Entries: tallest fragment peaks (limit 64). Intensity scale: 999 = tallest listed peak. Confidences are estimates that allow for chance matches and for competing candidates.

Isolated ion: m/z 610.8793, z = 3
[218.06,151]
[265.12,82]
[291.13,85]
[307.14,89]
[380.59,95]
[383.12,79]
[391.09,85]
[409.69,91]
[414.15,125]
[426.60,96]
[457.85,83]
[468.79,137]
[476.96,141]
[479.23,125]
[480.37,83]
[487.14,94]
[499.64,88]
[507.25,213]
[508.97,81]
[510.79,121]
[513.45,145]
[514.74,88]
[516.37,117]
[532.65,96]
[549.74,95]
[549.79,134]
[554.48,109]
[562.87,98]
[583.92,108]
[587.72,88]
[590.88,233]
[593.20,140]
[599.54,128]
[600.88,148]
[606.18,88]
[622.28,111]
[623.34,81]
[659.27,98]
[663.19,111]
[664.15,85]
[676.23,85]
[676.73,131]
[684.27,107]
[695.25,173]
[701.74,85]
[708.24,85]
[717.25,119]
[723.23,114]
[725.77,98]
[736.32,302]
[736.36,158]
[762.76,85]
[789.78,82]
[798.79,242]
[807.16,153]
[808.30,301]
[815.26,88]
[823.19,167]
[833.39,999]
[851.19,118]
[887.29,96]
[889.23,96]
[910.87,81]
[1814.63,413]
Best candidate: GC(cam)YTSDNFPNDSLC(cam)K with an iron(III) ion in place of three protons (+52.911 Da) (unlocalised)
Conf.: probable, 90%
Species: Caulobacter vibrioides
Observed mass: 1829.616 Da
Fragment assignments: 218.06 b2, 307.14 y2, 507.25 y4, 622.28 y5, 717.25 y12-NH3²⁺, 725.77 y12²⁺, 736.32 y6, 798.79 y13-NH3²⁺, 833.39 y7, 851.19 b7, 887.29 y14²⁺

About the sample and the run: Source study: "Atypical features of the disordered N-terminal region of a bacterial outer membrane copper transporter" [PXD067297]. Sample species: Caulobacter vibrioides NA1000. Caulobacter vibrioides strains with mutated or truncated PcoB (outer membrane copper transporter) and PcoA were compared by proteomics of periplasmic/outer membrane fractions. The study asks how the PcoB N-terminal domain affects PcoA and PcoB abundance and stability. Conditions of this sample: strain: NA1000; medium: PYE. Protease: trypsin. MS instrument: timsTOF Pro.